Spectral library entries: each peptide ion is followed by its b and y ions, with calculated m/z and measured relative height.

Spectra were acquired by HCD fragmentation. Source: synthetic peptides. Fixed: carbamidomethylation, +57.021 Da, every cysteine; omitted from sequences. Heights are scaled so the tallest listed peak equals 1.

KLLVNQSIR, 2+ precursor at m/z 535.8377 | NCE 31
- 175.119 0.090 = y1
- 242.186 0.110 = b2
- 288.203 0.020 = y2
- 355.270 0.090 = b3
- 375.235 0.050 = y3
- 454.339 0.050 = b4
- 503.294 0.060 = y4
- 617.337 0.390 = y5
- 716.405 0.480 = y6
- 829.489 1.000 = y7
- 942.573 0.480 = y8

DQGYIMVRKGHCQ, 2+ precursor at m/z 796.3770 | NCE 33
- 147.076 0.130 = y1
- 244.093 0.890 = b2
- 301.114 1.000 = b3
- 307.107 0.290 = y2
- 444.166 0.130 = y3
- 464.178 0.150 = b4
- 501.187 0.070 = y4
- 508.250 0.030 = y8²⁺
- 564.792 0.060 = y9²⁺
- 629.282 0.110 = y5
- 643.327 0.040 = b11²⁺
- 646.324 0.030 = y10²⁺
- 674.834 0.050 = y11²⁺
- 723.342 0.020 = b12²⁺
- 738.864 0.020 = y12²⁺
- 785.384 0.160 = y6

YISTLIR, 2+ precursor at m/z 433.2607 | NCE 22
- 175.119 0.010 = y1
- 277.155 0.210 = b2
- 288.203 0.010 = y2
- 364.187 0.020 = b3
- 401.287 0.020 = y3
- 502.335 0.050 = y4
- 589.367 1.000 = y5
- 702.451 0.060 = y6

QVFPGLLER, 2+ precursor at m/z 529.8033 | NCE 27
- 175.119 0.050 = y1
- 228.134 0.260 = b2
- 304.162 0.030 = y2
- 342.706 0.700 = y6²⁺
- 375.203 0.110 = b3
- 416.240 0.210 = y7²⁺
- 417.246 0.100 = y3
- 587.351 0.140 = y5
- 684.404 1.000 = y6
- 831.472 0.670 = y7
- 930.541 0.040 = y8

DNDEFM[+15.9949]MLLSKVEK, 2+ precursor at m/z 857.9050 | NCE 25
- 147.113 1.000 = y1
- 230.077 0.440 = b2
- 276.155 0.550 = y2
- 345.104 0.470 = b3
- 375.224 0.430 = y3
- 474.147 0.430 = b4
- 503.319 0.210 = y4
- 590.351 0.740 = y5
- 621.335 0.160 = y10²⁺
- 685.857 0.740 = y11²⁺
- 703.435 0.730 = y6
- 743.370 0.630 = y12²⁺
- 768.250 0.150 = b6
- 800.391 0.650 = y13²⁺
- 816.519 0.570 = y7
- 947.559 0.730 = y8
- 1012.375 0.140 = b8
- 1094.595 0.820 = y9
- 1241.663 0.750 = y10
- 1439.655 0.340 = b12
- 1568.697 0.370 = b13

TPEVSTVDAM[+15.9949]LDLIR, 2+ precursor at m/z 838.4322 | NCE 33
- 175.119 0.140 = y1
- 199.108 0.540 = b2
- 288.203 0.050 = y2
- 328.150 1.000 = b3
- 401.287 0.250 = y3
- 427.219 0.310 = b4
- 514.251 0.100 = b5
- 516.314 0.070 = y4
- 615.298 0.020 = b6
- 629.398 0.060 = y5
- 714.367 0.010 = b7
- 776.433 0.050 = y6
- 787.908 0.060 = y14²⁺
- 847.471 0.150 = y7
- 962.498 0.260 = y8
- 1061.566 0.140 = y9
- 1162.614 0.140 = y10
- 1249.646 0.400 = y11
- 1348.714 0.120 = y12
- 1477.757 0.060 = y13

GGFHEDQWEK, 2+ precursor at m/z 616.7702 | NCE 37
- 115.050 0.040 = b2
- 147.113 1.000 = y1
- 262.119 0.020 = b3
- 276.155 0.450 = y2
- 322.127 0.020 = b6²⁺
- 399.178 0.640 = b4
- 462.235 0.360 = y3
- 479.196 0.020 = b8²⁺
- 486.215 0.750 = y7²⁺
- 528.220 0.530 = b5
- 559.749 0.060 = y8²⁺
- 588.259 0.030 = y9²⁺
- 590.293 0.210 = y4
- 643.247 0.660 = b6
- 705.320 0.280 = y5
- 771.306 0.810 = b7
- 834.363 0.490 = y6
- 957.385 0.250 = b8
- 971.422 0.230 = y7
- 1086.427 0.070 = b9

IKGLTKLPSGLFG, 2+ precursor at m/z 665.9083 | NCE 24
- 223.108 0.550 = y2
- 242.186 0.560 = b2
- 299.208 0.060 = b3
- 336.192 0.030 = y3
- 393.213 0.010 = y4
- 412.292 0.120 = b4
- 480.245 0.020 = y5
- 498.316 0.110 = b10²⁺
- 513.340 0.190 = b5
- 554.858 0.860 = b11²⁺
- 577.298 0.440 = y6
- 609.366 0.640 = y12²⁺
- 628.392 1.000 = b12²⁺
- 641.434 0.130 = b6
- 690.382 0.140 = y7
- 754.519 0.290 = b7
- 818.477 0.080 = y8
- 851.571 0.020 = b8
- 919.525 0.250 = y9
- 938.603 0.030 = b9
- 995.625 0.070 = b10
- 1032.609 0.060 = y10
- 1089.630 0.900 = y11
- 1108.709 0.320 = b11
- 1217.725 0.010 = y12

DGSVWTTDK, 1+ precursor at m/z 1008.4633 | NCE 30
- 147.113 0.070 = y1
- 260.088 0.280 = b3
- 262.140 0.170 = y2
- 359.156 0.320 = b4
- 363.187 0.570 = y3
- 464.235 0.950 = y4
- 545.235 0.250 = b5
- 646.283 0.170 = b6
- 650.314 1.000 = y5
- 749.383 0.120 = y6
- 893.436 0.250 = y8

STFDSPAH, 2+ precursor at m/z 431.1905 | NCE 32
- 156.077 1.000 = y1
- 189.087 0.280 = b2
- 227.114 0.130 = y2
- 324.167 0.660 = y3
- 411.199 0.500 = y4
- 526.226 0.450 = y5
- 673.294 0.420 = y6

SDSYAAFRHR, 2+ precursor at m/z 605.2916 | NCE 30
- 175.119 0.320 = y1
- 203.066 0.050 = b2
- 290.098 0.060 = b3
- 312.178 0.060 = y2
- 379.214 0.030 = y6²⁺
- 460.746 0.010 = y7²⁺
- 504.262 1.000 = y8²⁺
- 524.199 0.010 = b5
- 686.385 0.020 = y5
- 757.422 0.010 = y6
- 898.405 0.080 = b8
- 1035.464 0.180 = b9

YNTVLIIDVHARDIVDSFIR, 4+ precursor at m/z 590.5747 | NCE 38
- 175.119 0.340 = y1
- 278.114 0.370 = b2
- 288.203 0.060 = y2
- 379.161 0.110 = b3
- 435.271 0.040 = y3
- 443.574 0.110 = y11³⁺
- 476.597 0.030 = y12³⁺
- 478.230 0.010 = b4
- 514.939 0.030 = y13³⁺
- 522.303 0.950 = y4
- 552.634 0.050 = y14³⁺
- 560.809 0.050 = y9²⁺
- 596.328 0.250 = y10²⁺
- 637.330 0.190 = y5
- 664.857 0.330 = y11²⁺
- 714.391 0.960 = y12²⁺
- 736.399 0.110 = y6
- 771.905 0.720 = y13²⁺
- 828.447 1.000 = y14²⁺
- 849.483 0.130 = y7
- 884.989 0.590 = y15²⁺
- 932.509 0.020 = b8
- 941.531 0.530 = y16²⁺
- 964.510 0.080 = y8
- 991.065 0.070 = y17²⁺

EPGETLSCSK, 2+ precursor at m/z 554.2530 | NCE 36
- 147.113 0.080 = y1
- 227.103 0.010 = b2
- 234.145 0.310 = y2
- 284.124 0.040 = b3
- 297.649 0.020 = y5²⁺
- 348.173 0.010 = y6²⁺
- 394.175 0.370 = y3
- 481.208 1.000 = y4
- 489.732 0.090 = y9²⁺
- 594.292 0.460 = y5
- 695.339 0.650 = y6
- 824.382 0.050 = y7
- 881.403 0.360 = y8

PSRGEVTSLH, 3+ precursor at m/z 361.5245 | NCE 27
- 156.077 1.000 = y1
- 185.092 0.010 = b2
- 199.611 0.010 = b4²⁺
- 229.124 0.030 = y4²⁺
- 264.132 0.230 = b5²⁺
- 269.161 0.080 = y2
- 313.666 0.090 = b6²⁺
- 356.193 0.130 = y3
- 364.190 0.040 = b7²⁺
- 398.215 0.020 = b4
- 407.706 0.050 = b8²⁺
- 449.741 0.060 = y8²⁺
- 457.241 0.230 = y4
- 493.257 0.830 = y9²⁺
- 527.257 0.330 = b5
- 556.309 0.030 = y5
- 626.326 0.110 = b6
- 727.373 0.030 = b7
- 742.373 0.020 = y7
- 814.405 0.150 = b8